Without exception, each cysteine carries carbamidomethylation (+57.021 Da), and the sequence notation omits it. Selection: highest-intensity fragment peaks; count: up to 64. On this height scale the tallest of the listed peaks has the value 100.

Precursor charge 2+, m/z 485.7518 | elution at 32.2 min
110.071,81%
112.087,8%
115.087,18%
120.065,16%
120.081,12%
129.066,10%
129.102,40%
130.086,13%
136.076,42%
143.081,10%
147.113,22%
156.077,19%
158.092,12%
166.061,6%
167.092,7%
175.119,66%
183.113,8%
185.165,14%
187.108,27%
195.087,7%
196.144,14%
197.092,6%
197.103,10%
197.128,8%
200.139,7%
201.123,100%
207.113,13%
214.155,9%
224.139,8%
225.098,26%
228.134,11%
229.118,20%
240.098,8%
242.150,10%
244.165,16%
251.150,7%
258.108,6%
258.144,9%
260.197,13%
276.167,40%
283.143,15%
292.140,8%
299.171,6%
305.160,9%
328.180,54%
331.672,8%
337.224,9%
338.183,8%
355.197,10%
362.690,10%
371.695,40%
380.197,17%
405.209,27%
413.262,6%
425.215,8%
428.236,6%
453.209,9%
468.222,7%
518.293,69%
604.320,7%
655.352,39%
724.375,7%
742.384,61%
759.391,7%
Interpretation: DLSHIETR
Certainty: 0.99
Modified residues: none | Mass error: +1.1 ppm | Bond coverage: 7 of 7 | Source protein: Malate dehydrogenase, mitochondrial (MDH2, Q32LG3) | Protein positions: 67-74
Peak identities:
110.07,imm H
112.09,imm R-NH3
158.09,y1-NH3
175.12,y1
197.10,internal SH-CO
201.12,a2
225.10,internal SH
229.12,b2
251.15,internal HI
276.17,y2
328.18,y5 2+
338.18,internal LSH
362.69,y6-H2O 2+
371.70,y6 2+
405.21,y3
425.22,a4
428.24,y7 2+
453.21,b4
518.29,y4
655.35,y5
724.38,y6-H2O
742.38,y6

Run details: The sample comes from Bos taurus. Protease used: trypsin. The peptide ions were fragmented by HCD; the mass spectrometer was Orbitrap Exploris 480.